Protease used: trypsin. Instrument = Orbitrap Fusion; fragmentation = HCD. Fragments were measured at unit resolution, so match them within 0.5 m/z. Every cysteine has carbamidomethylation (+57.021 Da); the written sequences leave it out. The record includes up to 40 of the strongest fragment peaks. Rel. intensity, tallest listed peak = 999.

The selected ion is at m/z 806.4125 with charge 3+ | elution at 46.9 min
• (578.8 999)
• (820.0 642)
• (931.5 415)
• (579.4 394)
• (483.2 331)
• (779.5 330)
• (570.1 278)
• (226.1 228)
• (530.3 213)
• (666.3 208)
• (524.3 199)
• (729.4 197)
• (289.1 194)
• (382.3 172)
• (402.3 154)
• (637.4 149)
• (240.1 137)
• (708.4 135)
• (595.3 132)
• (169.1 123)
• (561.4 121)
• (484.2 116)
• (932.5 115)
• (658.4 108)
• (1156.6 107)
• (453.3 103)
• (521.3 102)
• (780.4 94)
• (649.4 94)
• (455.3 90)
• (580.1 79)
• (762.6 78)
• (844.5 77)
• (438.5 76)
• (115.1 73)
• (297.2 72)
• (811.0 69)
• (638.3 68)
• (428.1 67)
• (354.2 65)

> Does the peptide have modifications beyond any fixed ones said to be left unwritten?
No.

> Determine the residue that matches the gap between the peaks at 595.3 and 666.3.
The peaks are 71.0 apart, matching alanine (A) with residue mass 71.0.

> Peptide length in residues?
It has 25 residues.

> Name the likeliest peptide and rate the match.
{"AAPVGQAAIPAAGGEPQSDAQQINR": "secure"}

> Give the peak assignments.
289.1 y2; 402.3 y3; 530.3 y4; 658.4 y5; 729.4 y6; 844.5 y7; 931.5 y8; 1156.6 y10; 578.8 y10^2; 820.0 y16^2; 240.1 b3; 524.3 b6; 595.3 b7; 666.3 b8; 779.5 b9; 811.0 y16-H2O^2; 649.4 b8-NH3; 115.1 a2; 780.4 b9+i; 932.5 y8+i

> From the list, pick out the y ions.
y2, y3, y4, y5, y6, y7, y8, y10 and y16.

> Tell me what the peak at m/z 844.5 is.
Assignment for m/z 844.5: y7, i.e. the last 7 residues (DAQQINR), charge 1+.

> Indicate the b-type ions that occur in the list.
b3, b6, b7, b8 and b9.